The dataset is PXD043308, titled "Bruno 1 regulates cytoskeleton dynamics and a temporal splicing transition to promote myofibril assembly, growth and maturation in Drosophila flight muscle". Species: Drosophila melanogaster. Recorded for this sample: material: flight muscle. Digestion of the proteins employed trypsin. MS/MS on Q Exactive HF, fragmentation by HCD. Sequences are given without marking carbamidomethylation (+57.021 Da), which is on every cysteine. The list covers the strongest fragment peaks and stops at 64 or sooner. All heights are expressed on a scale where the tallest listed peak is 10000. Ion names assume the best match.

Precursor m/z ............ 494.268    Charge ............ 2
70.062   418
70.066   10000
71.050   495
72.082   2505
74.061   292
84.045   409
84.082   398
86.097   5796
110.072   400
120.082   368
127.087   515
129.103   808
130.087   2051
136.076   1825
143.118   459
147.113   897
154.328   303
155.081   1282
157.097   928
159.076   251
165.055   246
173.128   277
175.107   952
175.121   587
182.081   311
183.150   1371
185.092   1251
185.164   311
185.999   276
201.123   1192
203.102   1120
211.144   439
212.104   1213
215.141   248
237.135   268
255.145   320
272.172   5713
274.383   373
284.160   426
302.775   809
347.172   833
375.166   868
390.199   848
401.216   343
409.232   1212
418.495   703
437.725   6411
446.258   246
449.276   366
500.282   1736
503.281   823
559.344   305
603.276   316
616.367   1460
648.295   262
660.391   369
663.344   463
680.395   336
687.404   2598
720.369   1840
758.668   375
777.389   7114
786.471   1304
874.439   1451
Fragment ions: 175.121 is y1 | 272.172 is y2 | 401.216 is y3 | 500.282 is y4 | 663.344 is y5 | 720.369 is y6 | 777.389 is y7 | 874.439 is y8 | 437.725 is y8++ | 211.144 is b2 | 255.145 is y2-NH3 | 183.150 is a2 | 127.087 is int(PG-CO) | 155.081 is int(PG) | 212.104 is int(PGG) | 375.166 is int(PGGY) | 603.276 is int(PGGYVE) | 70.066 is imm P | 72.082 is imm V | 84.045 is imm E-H2O | 86.097 is imm L/I | 136.076 is imm Y
Leading candidate: LPGGYVEPR (very high)
Modified residues: none
Chemical formula: C45H70N12O13
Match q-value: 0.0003
Observed mass: 986.521 Da
Order not shown by the fragments: none
Likely interfering peptide: TTVALINEK, 2+, precursor 494.79. Ions: 147.113 is y1 | 203.102 is b2 | 390.199 is y3 | 503.281 is y4 | 616.367 is y5 | 687.404 is y6 | 786.471 is y7